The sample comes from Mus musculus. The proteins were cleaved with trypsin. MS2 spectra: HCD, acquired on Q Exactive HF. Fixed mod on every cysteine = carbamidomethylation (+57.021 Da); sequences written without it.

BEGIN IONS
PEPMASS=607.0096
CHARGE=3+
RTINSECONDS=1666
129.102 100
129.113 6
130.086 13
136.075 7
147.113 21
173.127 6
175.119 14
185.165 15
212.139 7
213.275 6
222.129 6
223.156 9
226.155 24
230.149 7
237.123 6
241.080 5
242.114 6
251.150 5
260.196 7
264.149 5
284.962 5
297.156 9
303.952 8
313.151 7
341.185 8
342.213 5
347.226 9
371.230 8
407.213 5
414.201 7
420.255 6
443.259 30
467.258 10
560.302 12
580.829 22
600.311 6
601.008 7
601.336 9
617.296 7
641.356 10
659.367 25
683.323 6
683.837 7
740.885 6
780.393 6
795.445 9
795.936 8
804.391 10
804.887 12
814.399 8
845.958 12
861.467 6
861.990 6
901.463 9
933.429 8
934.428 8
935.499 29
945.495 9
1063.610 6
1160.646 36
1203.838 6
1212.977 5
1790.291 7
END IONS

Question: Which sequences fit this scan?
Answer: KTSATAVPKDTSATLSLK
Conf.: 0.99

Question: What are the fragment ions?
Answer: 129.102 = y1-18, 130.086 = y1-17, 147.113 = y1, 212.139 = b2-18, 230.149 = b2, 260.196 = y2, 347.226 = y3, 560.302 = b6, 580.829 = y11^2, 601.008 = parent-18^3, 601.336 = parent-17^3, 641.356 = b7-18, 659.367 = b7, 795.445 = y16^2, 845.958 = y17^2, 935.499 = y9, 1063.610 = y10, 1160.646 = y11

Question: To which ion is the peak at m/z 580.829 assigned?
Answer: The peak at m/z 580.829 belongs to y11^2, i.e. the last 11 residues (PKDTSATLSLK), charge 2+.

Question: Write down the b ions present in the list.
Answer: b2, b6 and b7.